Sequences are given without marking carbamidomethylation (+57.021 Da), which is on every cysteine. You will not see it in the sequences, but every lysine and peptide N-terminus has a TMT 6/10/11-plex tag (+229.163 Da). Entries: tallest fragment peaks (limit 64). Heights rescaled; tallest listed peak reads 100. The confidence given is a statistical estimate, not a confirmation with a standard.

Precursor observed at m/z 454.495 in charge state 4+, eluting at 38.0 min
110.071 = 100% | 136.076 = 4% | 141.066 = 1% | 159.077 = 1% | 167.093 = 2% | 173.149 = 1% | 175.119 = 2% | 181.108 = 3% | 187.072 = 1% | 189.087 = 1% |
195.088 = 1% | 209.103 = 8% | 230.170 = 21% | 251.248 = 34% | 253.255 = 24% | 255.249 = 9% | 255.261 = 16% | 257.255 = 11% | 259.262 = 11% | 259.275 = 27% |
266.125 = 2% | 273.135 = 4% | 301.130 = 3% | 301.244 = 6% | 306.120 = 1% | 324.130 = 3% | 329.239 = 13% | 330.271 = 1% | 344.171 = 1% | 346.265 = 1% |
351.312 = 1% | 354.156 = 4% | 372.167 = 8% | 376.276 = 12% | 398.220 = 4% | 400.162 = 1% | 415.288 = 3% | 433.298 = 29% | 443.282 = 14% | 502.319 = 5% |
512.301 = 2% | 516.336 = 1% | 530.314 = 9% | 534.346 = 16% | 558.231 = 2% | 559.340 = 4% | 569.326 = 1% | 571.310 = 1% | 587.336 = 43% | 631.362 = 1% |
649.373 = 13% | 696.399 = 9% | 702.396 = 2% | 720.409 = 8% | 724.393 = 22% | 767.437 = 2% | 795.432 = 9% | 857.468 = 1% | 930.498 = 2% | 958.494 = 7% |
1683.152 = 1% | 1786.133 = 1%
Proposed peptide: VNSGHAYHADTGK
Match probability: 99%
Other contenders: none in contention
Calculated monoisotopic mass: 1813.9477 Da
Matched intensity: 72%
Cleavages seen: 12 of 12
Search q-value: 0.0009
Neutral mass: 1813.951 Da
Residues whose order the peaks leave open: none
Marked peaks: H immonium at 110.07, b4 at 587.34, y2 at 433.30, b5 at 724.39, intact tag at 230.17, y3 at 534.35, b2 at 443.28, b1 at 329.24, y4 at 649.37, y1 at 376.28, a5 at 696.40, b3 at 530.31, b6 at 795.43, y5 at 720.41, int. HAY at 372.17, int. HA at 209.10, b7 at 958.49, a1 at 301.24, a3 at 502.32, a4 at 559.34, Y immonium at 136.08, int. YH-CO at 273.14, b6++ at 398.22, int. HA-CO at 181.11, int. YH at 301.13, int. HAD at 324.13, a2 at 415.29, y5-H2O at 702.40, int. GHA at 266.13, b3-H2O at 512.30, a7 at 930.50, int. GH-CO at 167.09, a6 at 767.44, b4-H2O at 569.33, y6 at 857.47, int. TG-H2O at 141.07, int. AD at 187.07, y3-H2O at 516.34, y4-H2O at 631.36, int. GH at 195.09, int. TG at 159.08

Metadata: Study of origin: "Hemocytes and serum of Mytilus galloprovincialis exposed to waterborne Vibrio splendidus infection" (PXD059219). Sampled organism(s): Mytilus galloprovincialis. Recorded for this sample: run type: fraction series; material: hemocytes; tmt mix: 5 control and 5 Vibrio splendidus infected pools; fraction: high pH fraction 4. The proteins underwent trypsin digestion. Measurements were performed with LTQ Orbitrap Elite as the instrument.